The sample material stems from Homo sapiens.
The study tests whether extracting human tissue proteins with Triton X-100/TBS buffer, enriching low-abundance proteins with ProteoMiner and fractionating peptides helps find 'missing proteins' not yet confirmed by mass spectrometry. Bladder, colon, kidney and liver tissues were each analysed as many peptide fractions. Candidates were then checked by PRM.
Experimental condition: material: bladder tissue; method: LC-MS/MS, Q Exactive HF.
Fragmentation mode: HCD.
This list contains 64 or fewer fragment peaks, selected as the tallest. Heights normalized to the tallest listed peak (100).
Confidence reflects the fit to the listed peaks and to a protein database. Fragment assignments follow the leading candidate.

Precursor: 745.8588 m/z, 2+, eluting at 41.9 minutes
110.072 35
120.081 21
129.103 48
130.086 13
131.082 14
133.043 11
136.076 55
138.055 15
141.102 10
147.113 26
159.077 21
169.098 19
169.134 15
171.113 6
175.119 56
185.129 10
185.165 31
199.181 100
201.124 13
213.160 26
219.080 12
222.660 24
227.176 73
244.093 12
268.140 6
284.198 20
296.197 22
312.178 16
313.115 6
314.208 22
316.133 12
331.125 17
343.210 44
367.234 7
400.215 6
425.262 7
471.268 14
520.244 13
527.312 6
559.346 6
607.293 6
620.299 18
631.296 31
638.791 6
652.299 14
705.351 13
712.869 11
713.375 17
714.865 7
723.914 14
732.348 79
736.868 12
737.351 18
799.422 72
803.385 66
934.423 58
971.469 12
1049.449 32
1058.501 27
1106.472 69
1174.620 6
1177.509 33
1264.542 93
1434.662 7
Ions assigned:
175.119  y1 +R
343.210  y3 +PA
471.268  y4 +Q
631.296  y5 +C[+57.0215]
732.348  y6 +T
803.385  y7 +A
934.423  y8 +M
1049.449  y9 +D
1106.472  y10 +G
1177.509  y11 +A
1264.542  y12 +S
227.176  b2 +LL
314.208  b3 +S
296.197  b3-H2O
367.234  b4-H2O
199.181  a2
737.351  p-NH3++
131.082  int SA-CO
141.102  int PA-CO
159.077  int SA
169.098  int PA
201.124  int LS
244.093  int AGD
331.125  int SAGD
133.043  imm(C(cam))
What it could be:
  LLSAGDMATC[+57.0215]QPAR (prob. 0.99)
Calculated monoisotopic mass: 1489.7017 Da
Intensity explained: 58%
Protein's organism: Homo sapiens
Residues whose order the peaks leave open: P12-A13